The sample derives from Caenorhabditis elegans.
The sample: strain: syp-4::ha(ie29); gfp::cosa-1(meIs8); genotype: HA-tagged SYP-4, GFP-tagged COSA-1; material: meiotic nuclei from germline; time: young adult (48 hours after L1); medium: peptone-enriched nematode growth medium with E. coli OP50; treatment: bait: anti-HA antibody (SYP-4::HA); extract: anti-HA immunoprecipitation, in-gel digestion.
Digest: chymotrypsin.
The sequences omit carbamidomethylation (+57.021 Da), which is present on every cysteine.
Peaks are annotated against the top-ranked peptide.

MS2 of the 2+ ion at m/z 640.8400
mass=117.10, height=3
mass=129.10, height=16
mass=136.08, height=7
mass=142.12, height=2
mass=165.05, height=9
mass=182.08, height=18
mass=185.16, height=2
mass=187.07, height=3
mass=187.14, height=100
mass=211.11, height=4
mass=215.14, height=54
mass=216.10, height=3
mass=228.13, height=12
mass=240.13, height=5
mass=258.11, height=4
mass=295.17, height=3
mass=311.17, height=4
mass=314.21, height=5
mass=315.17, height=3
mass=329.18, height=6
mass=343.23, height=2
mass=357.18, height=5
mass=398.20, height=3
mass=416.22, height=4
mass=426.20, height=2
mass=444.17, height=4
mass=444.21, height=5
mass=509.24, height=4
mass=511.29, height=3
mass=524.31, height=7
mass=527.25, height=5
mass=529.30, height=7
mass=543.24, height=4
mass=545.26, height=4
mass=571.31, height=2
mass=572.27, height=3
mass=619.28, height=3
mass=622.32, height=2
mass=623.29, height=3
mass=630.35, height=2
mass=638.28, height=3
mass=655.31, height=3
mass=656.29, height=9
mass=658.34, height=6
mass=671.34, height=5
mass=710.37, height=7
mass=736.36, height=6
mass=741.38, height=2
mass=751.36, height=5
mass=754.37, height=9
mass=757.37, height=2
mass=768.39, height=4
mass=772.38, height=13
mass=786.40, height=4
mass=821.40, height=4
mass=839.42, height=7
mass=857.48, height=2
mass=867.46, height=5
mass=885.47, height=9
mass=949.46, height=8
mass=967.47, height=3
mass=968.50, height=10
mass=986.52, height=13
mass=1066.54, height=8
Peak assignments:
136.08 → Imm-Y
182.08 → y1
187.07 → internal EG
187.14 → a2
215.14 → b2
228.13 → internal VQ
258.11 → internal QE
295.17 → y2
314.21 → b3
315.17 → internal GEK
343.23 → internal KTI
357.18 → internal VQE
416.22 → internal GEKT
444.17 → internal QEGE
444.21 → internal EGEK
524.31 → y4
571.31 → b5
710.37 → y6
757.37 → b7
821.40 → y7-18
839.42 → y7
857.48 → a8
867.46 → b8-18
885.47 → b8
949.46 → y8-18
967.47 → y8
968.50 → b9-18
986.52 → b9
1066.54 → y9
Sequences that fit:
1. TIVQEGEKTIY 99%
PTMs: none
Calculated monoisotopic mass: 1279.6660 Da
Explained intensity: 65%
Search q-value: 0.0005
Order not fixed by the main ion series: T1-I2, G6-E7